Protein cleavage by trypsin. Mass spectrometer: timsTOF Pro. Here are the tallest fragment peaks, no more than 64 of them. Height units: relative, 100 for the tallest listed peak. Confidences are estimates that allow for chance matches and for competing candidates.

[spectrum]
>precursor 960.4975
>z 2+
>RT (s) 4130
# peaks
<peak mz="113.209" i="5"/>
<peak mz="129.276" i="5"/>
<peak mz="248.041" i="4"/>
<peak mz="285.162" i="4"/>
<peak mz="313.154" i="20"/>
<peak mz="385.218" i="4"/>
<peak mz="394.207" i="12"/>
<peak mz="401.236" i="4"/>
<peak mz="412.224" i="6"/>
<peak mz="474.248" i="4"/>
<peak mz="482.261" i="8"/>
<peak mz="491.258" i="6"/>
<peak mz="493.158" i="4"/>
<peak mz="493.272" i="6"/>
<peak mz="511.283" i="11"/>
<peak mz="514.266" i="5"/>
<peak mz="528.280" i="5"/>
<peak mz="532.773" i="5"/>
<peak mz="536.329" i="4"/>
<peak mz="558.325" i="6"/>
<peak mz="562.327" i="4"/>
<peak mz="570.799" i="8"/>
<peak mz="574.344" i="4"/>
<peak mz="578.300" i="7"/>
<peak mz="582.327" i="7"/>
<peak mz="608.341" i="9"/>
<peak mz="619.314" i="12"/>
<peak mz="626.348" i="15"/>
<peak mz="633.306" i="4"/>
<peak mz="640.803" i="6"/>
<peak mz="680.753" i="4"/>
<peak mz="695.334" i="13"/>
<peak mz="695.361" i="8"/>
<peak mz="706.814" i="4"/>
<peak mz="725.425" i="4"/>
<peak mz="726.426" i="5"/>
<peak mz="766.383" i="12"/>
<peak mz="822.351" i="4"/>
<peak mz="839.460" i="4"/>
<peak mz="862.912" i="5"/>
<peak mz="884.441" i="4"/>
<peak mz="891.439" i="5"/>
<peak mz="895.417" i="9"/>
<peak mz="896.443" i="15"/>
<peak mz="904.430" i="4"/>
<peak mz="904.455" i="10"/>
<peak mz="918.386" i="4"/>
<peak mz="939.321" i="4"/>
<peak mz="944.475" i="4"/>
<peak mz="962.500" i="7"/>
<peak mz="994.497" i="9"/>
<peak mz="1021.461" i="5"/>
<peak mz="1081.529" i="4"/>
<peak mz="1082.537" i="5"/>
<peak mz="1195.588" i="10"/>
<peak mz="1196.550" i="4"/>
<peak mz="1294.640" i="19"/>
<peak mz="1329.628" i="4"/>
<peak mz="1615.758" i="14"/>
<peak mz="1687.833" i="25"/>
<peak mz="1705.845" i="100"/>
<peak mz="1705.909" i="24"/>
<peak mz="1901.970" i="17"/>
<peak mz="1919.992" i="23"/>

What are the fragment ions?
y4 (491.258); y5 +Q (619.314); y6 +F (766.383); y7 +E (895.417); y8 +V (994.497); y9 +S (1081.529); y10 +N (1195.588); y11 +V (1294.640); y15 (1705.845); b6 (626.348); b7 +V (725.425); b8 +N (839.460); y15-H2O (1687.833); b6-H2O (608.341); precursor (1919.992)

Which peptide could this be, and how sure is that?
* LTPNTVVNSVEFQSTQR, probability 0.99

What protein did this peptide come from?
Mitochondrial Rho GTPase 1 (gem1, O59781), residues 449 to 465.

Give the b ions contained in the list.
b6, b7 and b8.